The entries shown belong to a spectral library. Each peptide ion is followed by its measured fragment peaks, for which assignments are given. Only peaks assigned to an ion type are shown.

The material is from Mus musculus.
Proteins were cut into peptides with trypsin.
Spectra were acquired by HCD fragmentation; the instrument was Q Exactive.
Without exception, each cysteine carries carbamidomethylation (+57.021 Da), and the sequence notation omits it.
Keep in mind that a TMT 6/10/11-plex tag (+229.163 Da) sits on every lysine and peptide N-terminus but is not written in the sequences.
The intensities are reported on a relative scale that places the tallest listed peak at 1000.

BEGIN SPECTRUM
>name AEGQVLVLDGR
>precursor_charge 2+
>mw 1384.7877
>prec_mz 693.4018
112.09;37 immonium R-17
157.11;20 y1-18
158.09;98 y1-17
175.12;142 y1
186.09;12 internal-GQ
213.16;10 internal-VL
214.13;11 y2-18
215.11;91 y2-17
230.17;206 whole tag
232.14;1000 y2
273.21;57 a1
301.21;94 b1
329.16;18 y3-18
330.14;50 y3-17
347.17;135 y3
402.26;44 a2
430.25;138 b2
443.23;18 y4-17
460.25;18 y4
487.27;44 b3
559.32;10 y5
587.34;47 a4
615.33;239 b4
672.41;11 y6
686.40;57 a5
714.40;213 b5
827.48;195 b6
898.56;14 a7
926.55;101 b7
956.56;22 y9
1154.66;50 b9
END SPECTRUM
Match probability: 99%

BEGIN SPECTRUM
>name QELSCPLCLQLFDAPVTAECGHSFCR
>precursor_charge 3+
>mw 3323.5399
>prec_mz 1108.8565
101.07;52 immonium Q
110.07;120 immonium H
120.08;209 immonium F
133.04;288 immonium C(cam)
145.10;27 internal-TA-28
169.10;31 internal-AP
169.13;149 internal-PV-28
173.09;28 internal-TA
175.12;118 y1
183.11;53 internal-LS-18
183.15;273 internal-PL-28
197.13;137 internal-PV
201.12;28 internal-LS
211.14;117 internal-PL
214.16;63 internal-LQ-28
230.17;185 whole tag
233.16;47 internal-LF-28
242.15;169 internal-LQ
246.13;291 internal-LC-28
261.16;35 internal-LF
263.10;72 internal-FD
274.12;161 internal-LC
280.17;400 internal-PVT-18
298.18;63 internal-PVT
318.12;32 y2-17
330.23;67 a1
335.15;55 y2
358.23;180 b1
371.18;274 internal-CPL
376.19;39 internal-LFD
402.18;172 internal-CLQ
459.28;69 a2
482.22;72 y3
484.26;39 internal-PLCL
487.27;418 b2
569.25;180 y4
572.36;43 a3
600.36;381 b3
612.32;79 internal-PLCLQ
612.75;38 y10^2
659.39;42 a4
669.38;147 b4-18
687.39;301 b4
706.31;70 y5
710.81;27 y12^2
711.31;41 y12^2 M+1
763.33;85 y6
819.42;181 a5
829.41;204 b5-18
847.42;1000 b5
923.36;133 y7
944.47;40 b6
1029.56;82 a7
1052.41;85 y8
1057.56;302 b7
1123.44;73 y9
1189.59;44 a8
1217.59;88 b8
1224.49;89 y10
1323.56;31 y11
1330.67;36 b9
1420.61;177 y12
1491.65;66 y13
1606.68;32 y14
END SPECTRUM
Match probability: 99%

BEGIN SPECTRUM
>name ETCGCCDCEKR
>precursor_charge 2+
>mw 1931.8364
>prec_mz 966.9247
175.12;207 y1
230.17;1000 whole tag
331.22;425 a1
359.21;588 b1
432.26;65 a2
460.26;223 b2
515.35;98 y2-17
532.38;661 y2
620.29;106 b3
677.31;72 b4
821.45;777 y4
957.92;117 p-18^2
1112.40;251 b7
1113.41;298 b7 M+1
END SPECTRUM
Match probability: 99%

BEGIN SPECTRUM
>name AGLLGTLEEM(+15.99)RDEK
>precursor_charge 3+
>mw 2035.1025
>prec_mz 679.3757
102.06;24 immonium E
230.17;533 whole tag
273.21;89 a1
301.21;101 b1
358.23;126 b2
376.28;169 y1
380.21;30 y4-17^2
388.73;47 y4^2
430.25;274 y5-64^2
443.32;95 a3
462.25;14 y5^2
471.31;258 b3
487.31;48 y2-18
505.32;193 y2
556.40;27 a4
584.40;133 b4
602.34;29 y3-18
620.35;114 y3
641.42;90 b5
658.04;1000 p-64^3
673.37;13 p-18^3
714.47;35 a6
724.46;45 b6-18
742.47;117 b6
759.42;13 y4-17
837.54;11 b7-18
855.55;52 b7
956.59;11 a8
984.59;99 b8
1113.63;71 b9
1388.72;13 y10-64
1661.87;15 y12-17
END SPECTRUM
Match probability: 99%

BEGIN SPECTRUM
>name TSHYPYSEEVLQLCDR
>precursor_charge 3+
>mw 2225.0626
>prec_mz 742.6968
110.07;224 immonium H
112.09;35 immonium R-17
133.04;26 immonium C(cam)
136.08;870 immonium Y
158.09;74 y1-17
175.12;411 y1
217.08;71 y3-17^2
230.17;464 whole tag
233.13;503 internal-YP-28
242.15;47 internal-LQ
251.10;43 internal-YS
259.09;32 internal-EE
261.12;181 internal-YP
276.07;36 internal-CD
278.16;239 b3^2
290.15;41 y2
303.22;44 a1
328.11;39 internal-SEE-18
330.15;134 internal-PYS-18
331.22;164 b1
346.12;77 internal-SEE
348.16;93 internal-PYS
359.69;159 b4^2
390.26;75 a2
400.24;96 b2-18
408.22;61 b5^2
418.25;373 b2
433.15;49 y3-17
450.18;99 y3
477.20;36 internal-PYSE
489.75;68 b6^2
524.26;53 b7-18^2
527.31;380 a3
537.30;161 b3-18
546.23;32 y4-17
555.31;1000 b3
563.26;152 y4
588.78;42 b8-18^2
597.79;55 b8^2
606.24;63 internal-PYSEE
662.31;92 b9^2
673.31;44 y5-18
674.29;74 y5-17
690.38;279 a4
691.32;108 y5
718.37;477 b4
804.40;240 y6
903.47;147 y7
1032.52;91 y8
1161.56;34 y9
1248.59;102 y10
1411.65;39 y11
1508.71;32 y12
END SPECTRUM
Match probability: 99%

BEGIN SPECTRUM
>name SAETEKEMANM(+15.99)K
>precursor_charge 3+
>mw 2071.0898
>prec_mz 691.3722
102.06;14 immonium E
230.17;912 whole tag
289.21;74 a1
317.20;144 b1
360.24;43 a2
376.28;165 y1
388.24;101 b2
459.31;157 y2-64
489.29;39 a3
517.28;188 b3
552.82;62 b6^2
573.36;120 y3-64
617.34;280 b7^2
618.33;91 b4
644.39;109 y4-64
670.04;1000 p-64^3
682.86;118 b8^2
718.38;56 b9^2
719.38;61 y8-17^2
747.37;113 b5
775.40;79 b10^2
775.90;110 b10^2 M+1
839.42;13 y5
904.48;75 y6-64
END SPECTRUM
Match probability: 98%